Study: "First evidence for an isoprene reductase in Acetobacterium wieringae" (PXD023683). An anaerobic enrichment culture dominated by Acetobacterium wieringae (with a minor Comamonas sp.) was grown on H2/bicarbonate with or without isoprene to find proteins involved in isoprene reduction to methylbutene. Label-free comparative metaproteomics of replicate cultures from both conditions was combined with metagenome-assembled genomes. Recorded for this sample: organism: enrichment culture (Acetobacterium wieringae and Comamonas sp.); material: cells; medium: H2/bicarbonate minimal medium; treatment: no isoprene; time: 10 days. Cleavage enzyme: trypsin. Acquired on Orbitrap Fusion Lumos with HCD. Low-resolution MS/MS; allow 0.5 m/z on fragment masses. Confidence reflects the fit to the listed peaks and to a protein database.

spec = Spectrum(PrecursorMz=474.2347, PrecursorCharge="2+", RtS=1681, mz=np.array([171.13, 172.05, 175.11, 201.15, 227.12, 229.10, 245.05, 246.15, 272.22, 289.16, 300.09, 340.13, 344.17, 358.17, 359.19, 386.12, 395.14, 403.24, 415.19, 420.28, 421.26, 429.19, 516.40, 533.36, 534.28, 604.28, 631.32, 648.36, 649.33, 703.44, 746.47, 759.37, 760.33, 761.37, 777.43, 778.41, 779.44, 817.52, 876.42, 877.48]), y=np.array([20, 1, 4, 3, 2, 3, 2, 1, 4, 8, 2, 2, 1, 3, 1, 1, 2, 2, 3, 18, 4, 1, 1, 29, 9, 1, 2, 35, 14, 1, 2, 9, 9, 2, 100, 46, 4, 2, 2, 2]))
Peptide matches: {"AVEDLMNR": "99%"}
Modifications: none
Formula: C38H66N12O14S
Monoisotopic mass: 946.4542 Da
Precursor mass error: +0.7 ppm
Cleavages seen: 7 of 7
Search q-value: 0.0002
Precursor neutral mass: 946.455 Da
What each peak is: y6 777.43; y6 iso1 778.41; y5 648.36; y4 533.36; b2 171.13; y3 420.28; y5 iso1 649.33; y6-NH3 760.33; y6-H2O 759.37; y4 iso1 534.28; y2 289.16; y1 175.11; y3 iso1 421.26; b4 415.19; b3 300.09; y7 876.42; y3-NH3 403.24; y6-NH3 iso1 761.37